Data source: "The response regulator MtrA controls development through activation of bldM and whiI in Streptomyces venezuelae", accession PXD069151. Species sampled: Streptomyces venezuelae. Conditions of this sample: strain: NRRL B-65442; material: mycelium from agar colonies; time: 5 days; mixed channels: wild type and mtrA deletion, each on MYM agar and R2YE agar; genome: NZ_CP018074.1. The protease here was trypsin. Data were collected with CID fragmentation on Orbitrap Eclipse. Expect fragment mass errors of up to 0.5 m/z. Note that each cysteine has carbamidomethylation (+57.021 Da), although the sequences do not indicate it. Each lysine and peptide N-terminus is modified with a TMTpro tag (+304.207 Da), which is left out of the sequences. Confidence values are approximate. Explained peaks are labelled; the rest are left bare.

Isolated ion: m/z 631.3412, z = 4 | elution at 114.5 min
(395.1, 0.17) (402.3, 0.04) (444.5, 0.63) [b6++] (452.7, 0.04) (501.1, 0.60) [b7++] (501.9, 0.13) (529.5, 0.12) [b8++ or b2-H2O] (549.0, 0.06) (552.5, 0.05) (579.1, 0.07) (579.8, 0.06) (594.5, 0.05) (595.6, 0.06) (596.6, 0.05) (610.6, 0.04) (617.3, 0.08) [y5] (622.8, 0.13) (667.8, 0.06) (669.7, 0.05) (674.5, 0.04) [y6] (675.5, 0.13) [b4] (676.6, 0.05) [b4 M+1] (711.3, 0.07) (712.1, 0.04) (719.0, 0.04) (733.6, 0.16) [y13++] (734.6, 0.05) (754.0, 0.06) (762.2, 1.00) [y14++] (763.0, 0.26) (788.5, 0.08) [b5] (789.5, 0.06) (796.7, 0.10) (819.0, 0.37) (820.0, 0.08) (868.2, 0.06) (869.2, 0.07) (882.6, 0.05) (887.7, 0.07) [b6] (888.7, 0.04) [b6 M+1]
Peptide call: EIGAIVLGEFSGIEEGQSVQR
Reliability: good
Mods: only the fixed ones | Molecular formula: C104[13C]7H181N27[15N]2O37 | Backbone bonds with an ion: 7 of 20 | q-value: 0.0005 | Protein: ATP synthase subunit alpha (atpA, A0A5P2ANE4) | Protein's organism: Streptomyces venezuelae | Measured neutral mass: 2521.336 Da | Order not fixed by the main ion series: E1-A4, E9-E15, Q17-R21